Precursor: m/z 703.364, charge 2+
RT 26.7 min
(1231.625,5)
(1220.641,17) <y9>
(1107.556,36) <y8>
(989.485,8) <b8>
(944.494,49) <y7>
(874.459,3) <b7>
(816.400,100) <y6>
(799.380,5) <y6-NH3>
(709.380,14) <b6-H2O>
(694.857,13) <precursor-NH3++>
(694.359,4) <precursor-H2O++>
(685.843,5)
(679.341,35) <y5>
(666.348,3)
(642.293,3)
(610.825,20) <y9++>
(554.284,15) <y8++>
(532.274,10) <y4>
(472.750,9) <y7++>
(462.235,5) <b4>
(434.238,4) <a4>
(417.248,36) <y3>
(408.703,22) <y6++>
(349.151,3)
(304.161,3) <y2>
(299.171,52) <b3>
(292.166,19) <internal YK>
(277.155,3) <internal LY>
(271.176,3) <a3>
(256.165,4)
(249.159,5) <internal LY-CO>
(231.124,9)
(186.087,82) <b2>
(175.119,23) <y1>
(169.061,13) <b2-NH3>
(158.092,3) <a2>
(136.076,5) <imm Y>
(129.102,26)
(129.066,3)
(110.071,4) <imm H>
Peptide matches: {"GQLYKHFDLER": "99%"}
Calculated mass: 1404.7150 Da; Neutral mass: 1404.713 Da

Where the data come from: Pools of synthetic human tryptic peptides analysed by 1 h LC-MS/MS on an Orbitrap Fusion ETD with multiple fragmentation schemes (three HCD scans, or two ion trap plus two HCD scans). Sample conditions: run type: standard. For these spectra the fragmentation method was HCD. Source: synthetic peptides.